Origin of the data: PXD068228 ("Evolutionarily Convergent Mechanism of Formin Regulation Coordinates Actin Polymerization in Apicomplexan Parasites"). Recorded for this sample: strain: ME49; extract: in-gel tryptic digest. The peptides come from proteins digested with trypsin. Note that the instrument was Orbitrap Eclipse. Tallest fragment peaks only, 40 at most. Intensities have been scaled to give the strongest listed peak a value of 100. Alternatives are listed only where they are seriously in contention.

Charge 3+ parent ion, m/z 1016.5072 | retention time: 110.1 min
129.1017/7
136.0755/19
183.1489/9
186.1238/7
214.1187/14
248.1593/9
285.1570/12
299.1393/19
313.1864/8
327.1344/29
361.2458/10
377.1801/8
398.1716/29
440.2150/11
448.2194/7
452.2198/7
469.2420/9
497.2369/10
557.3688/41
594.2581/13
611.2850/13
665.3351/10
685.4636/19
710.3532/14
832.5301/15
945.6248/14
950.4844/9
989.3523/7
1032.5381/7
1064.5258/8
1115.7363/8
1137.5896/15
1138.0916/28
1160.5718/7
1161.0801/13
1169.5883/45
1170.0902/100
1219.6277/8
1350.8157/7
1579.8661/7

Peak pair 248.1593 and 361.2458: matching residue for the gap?
A residue mass of 113.0841, that of leucine or isoleucine (L/I), matches the observed gap of 113.0865.

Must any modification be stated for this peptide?
Modified: yes (oxidation on M12).

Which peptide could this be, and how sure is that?
YYAVNVPLNDGM(ox)DDDSFVALFKPVITK (high)

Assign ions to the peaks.
129.10 is y1-H2O+, 136.08 is imm Y, 186.12 is int. VN-CO, 214.12 is int. VN, 248.16 is y2+, 285.16 is int. AVN, 299.14 is a2+, 313.19 is int. VNV, 327.13 is b2+, 361.25 is y3+, 398.17 is b3+, 440.22 is int. PLND, 448.22 is int. YAVN, 497.24 is b4+, 557.37 is y5+, 594.26 is b5-NH3+, 611.29 is b5+, 685.46 is y6+, 710.35 is b6+, 832.53 is y7+, 945.62 is y8+, 1064.53 is y19++, 1115.74 is y10+, 1137.59 is y21-CH4SO++, 1138.09 is y21-CH4SO++ M+1, 1160.57 is y21-H2O++, 1161.08 is y21-NH3++, 1169.59 is y21++, 1170.09 is y21++ M+1, 1579.87 is y14+

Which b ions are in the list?
b2, b3, b4, b5 and b6.

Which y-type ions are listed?
y2, y3, y5, y6, y7, y8, y10, y14, y19 and y21.

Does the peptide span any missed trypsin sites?
Count: 0.

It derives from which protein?
Histone deacetylase (HDAC3, A0A125YPH4), residues 222 to 248.